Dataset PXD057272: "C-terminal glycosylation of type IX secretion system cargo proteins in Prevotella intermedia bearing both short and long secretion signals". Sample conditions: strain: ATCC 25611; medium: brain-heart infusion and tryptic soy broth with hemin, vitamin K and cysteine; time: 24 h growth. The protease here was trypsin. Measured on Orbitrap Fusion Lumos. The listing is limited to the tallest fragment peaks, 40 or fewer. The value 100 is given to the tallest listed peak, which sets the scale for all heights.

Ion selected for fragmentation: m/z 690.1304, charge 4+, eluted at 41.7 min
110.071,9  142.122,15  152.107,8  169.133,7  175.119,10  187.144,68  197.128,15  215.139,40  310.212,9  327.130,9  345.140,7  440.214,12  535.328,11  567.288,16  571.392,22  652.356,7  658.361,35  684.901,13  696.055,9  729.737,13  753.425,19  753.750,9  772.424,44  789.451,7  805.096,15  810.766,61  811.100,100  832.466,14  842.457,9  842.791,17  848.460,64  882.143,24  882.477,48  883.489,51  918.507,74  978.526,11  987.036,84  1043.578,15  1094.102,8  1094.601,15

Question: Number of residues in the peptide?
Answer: It contains 26 residues.

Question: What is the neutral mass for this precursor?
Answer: Taking the proton mass 1.00728 off the m/z and then multiplying by 4 gives 2756.492 Da.

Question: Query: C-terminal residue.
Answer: R = arginine.

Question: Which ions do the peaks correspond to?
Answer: 175.119 [y1], 571.392 [y5], 535.328 [y9^2], 684.901 [y12^2], 753.425 [y13^2], 832.466 [y15^2], 918.507 [y17^2], 987.036 [y18^2], 658.361 [y18^3], 1043.578 [y19^2], 696.055 [y19^3], 1094.102 [y20^2], 729.737 [y20^3], 772.424 [y22^3], 810.766 [y23^3], 848.460 [y24^3], 882.143 [y25^3], 215.139 [b2], 978.526 [y18-NH3^2], 197.128 [b2-H2O], 310.212 [b3-H2O], 187.144 [a2], 345.140 [int DGAT], 110.071 [imm. H], 811.100 [y23^3 M+1], 882.477 [y25^3 M+1], 1094.601 [y20^2 M+1]

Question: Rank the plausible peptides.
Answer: LTLDGATIHATSAHGLENRIDGLIIR
Conf.: confident

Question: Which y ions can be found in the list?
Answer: y1, y5, y9, y12, y13, y15, y17, y18, y19, y20, y22, y23, y24 and y25.

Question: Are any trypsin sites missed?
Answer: Cleavage did not occur after R19; the total is 1.

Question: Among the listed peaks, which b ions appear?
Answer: b2.